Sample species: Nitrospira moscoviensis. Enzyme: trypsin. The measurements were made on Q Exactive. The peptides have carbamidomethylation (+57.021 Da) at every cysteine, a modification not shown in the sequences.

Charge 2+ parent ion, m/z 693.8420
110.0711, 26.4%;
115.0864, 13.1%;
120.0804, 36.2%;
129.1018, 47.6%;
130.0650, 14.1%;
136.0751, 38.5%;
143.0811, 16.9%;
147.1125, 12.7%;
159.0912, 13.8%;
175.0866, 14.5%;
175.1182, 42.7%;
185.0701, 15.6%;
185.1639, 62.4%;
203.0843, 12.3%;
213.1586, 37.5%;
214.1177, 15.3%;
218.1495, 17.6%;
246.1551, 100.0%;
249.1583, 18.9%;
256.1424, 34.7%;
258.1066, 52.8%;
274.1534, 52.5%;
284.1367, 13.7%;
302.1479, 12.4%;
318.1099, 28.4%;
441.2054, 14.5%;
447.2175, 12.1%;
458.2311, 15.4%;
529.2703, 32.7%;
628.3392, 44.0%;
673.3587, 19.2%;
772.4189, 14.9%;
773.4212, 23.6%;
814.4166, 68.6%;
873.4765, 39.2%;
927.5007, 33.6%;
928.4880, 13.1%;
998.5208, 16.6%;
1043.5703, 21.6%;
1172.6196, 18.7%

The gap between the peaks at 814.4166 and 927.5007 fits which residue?
Difference 113.0841, in line with leucine or isoleucine (L/I) (residue mass 113.0841).

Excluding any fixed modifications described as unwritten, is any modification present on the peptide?
The answer is no.

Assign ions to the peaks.
175.1182 = y_1 +R; 246.1551 = y_2 +A; 458.2311 = y_4 +PD; 529.2703 = y_5 +A; 628.3392 = y_6 +V; 814.4166 = y_7 +W; 927.5007 = y_8 +L; 143.0811 = b_2 +AA; 258.1066 = b_3 +D; 441.2054 = y_4-NH3; 115.0864 = a_2; 318.1099 = int. ADM; 159.0912 = W immonium

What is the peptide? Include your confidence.
1. AADMALWVAPDAR 99%

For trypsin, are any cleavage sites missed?
Missed cleavages: none.

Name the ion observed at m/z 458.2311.
m/z 458.2311 is y_4: the last 4 residues (PDAR), charge 1+.

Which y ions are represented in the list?
y1, y2, y4, y5, y6, y7 and y8.